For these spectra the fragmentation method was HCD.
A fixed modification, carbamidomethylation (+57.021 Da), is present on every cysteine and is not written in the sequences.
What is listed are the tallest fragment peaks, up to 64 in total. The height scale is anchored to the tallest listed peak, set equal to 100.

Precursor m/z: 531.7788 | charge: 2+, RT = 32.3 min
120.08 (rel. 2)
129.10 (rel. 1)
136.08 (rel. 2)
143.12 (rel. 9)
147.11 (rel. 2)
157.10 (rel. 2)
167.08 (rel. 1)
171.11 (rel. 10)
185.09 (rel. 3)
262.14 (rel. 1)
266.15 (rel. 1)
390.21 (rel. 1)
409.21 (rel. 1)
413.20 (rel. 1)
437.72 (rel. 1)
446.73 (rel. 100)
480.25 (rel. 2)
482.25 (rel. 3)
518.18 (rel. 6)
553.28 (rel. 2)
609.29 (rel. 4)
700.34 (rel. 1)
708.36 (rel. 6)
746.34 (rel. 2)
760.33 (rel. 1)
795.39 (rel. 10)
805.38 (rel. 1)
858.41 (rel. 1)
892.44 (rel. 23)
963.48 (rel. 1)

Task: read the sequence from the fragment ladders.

The precursor sits at m/z 531.7788 with charge 2+, so the neutral mass is 1061.543 Da.

y ladder as read from the C-terminus, with water plus a proton (19.018) as the base:
y1 147.11: +128.09 = K
y2 262.14: +115.03 = D
y3 409.21: +147.07 = F
y4 480.25: +71.04 = A
y5 609.29: +129.04 = E
y6 708.36: +99.07 = V
y7 795.39: +87.03 = S
y8 892.44: +97.05 = P
y9 963.48: +71.04 = A
Intact peptide (MH+) less the final y ion: 99.07 = V

matched_peptide = VAPSVEAFDK; calculated_mass = 1061.539 Da.

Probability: 0.99
Ions assigned: 120.08 [F immonium], 129.10 [y1-H2O], 143.12 [a2], 147.11 [y1], 157.10 [internal PS-CO], 167.08 [internal PS-H2O], 171.11 [b2], 185.09 [internal PS], 262.14 [y2], 409.21 [y3], 413.20 [internal PSVE], 437.72 [y8-H2O²⁺], 446.73 [y8²⁺], 480.25 [y4], 482.25 [y9²⁺], 609.29 [y5], 708.36 [y6], 795.39 [y7], 892.44 [y8], 963.48 [y9]